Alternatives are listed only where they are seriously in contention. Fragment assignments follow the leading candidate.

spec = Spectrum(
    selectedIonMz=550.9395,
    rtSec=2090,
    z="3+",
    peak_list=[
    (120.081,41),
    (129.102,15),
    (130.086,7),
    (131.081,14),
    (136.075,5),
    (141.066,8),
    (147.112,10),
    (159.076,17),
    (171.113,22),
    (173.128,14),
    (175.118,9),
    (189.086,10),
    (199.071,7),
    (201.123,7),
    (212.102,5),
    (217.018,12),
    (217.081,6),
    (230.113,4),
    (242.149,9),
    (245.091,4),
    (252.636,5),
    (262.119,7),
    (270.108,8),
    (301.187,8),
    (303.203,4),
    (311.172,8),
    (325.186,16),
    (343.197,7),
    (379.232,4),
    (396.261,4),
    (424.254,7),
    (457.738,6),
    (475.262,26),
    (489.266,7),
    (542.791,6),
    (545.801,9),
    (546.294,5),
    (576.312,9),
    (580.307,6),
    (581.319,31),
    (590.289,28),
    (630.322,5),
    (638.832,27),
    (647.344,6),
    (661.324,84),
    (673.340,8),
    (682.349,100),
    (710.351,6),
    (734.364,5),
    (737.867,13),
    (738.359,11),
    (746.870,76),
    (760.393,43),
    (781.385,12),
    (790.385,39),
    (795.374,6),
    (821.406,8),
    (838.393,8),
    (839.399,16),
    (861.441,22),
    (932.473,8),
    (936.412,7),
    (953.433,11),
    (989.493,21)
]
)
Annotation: 131.081 -> a_2 | 141.066 -> b_2-H2O | 159.076 -> b_2 | 173.128 -> int. SL-CO | 175.118 -> y_1 | 189.086 -> int. SE-CO | 199.071 -> int. SE-H2O | 201.123 -> int. SL | 217.081 -> int. SE | 270.108 -> b_3-H2O | 545.801 -> y_10^2 | 576.312 -> y_5 | 581.319 -> y_11^2 | 630.322 -> y_6-NH3 | 638.832 -> y_12^2 | 647.344 -> y_6 | 673.340 -> y_13-H2O^2 | 682.349 -> y_13^2 | 737.867 -> y_14-H2O^2 | 738.359 -> y_14-NH3^2 | 746.870 -> y_14^2 | 781.385 -> y_15-H2O^2 | 790.385 -> y_15^2 | 821.406 -> y_8
Candidates:
* ASESDALRSSASSLNR [99%]
Modifications: none | Molecular formula: C64H111N23O28 | Mass error: -0.1 ppm | Cleavages seen: 10 of 15 | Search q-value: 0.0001 | Observed mass: 1649.797 Da | Residues the ladder does not order: L7-R8, S12-N15
Likely interfering peptide: LGATVADSGVGR/2 at m/z 551.80, with 171.113 -> b_2 | 242.149 -> b_3 | 343.197 -> b_4 | 475.262 -> y_5 | 590.289 -> y_6 | 661.324 -> y_7 | 760.393 -> y_8 | 861.441 -> y_9 | 932.473 -> y_10 | 989.493 -> y_11

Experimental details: Origin (species): Mus musculus. Conditions of this sample: strain: NRAS-mutated mouse melanoma cells; material: cultured melanoma cells; medium: HAM F-12 with 10% fetal bovine serum; extract: anti-ARAF immunoprecipitation, on-bead tryptic digest. The sample was digested using trypsin. Run on Q Exactive HF-X, fragmented with HCD.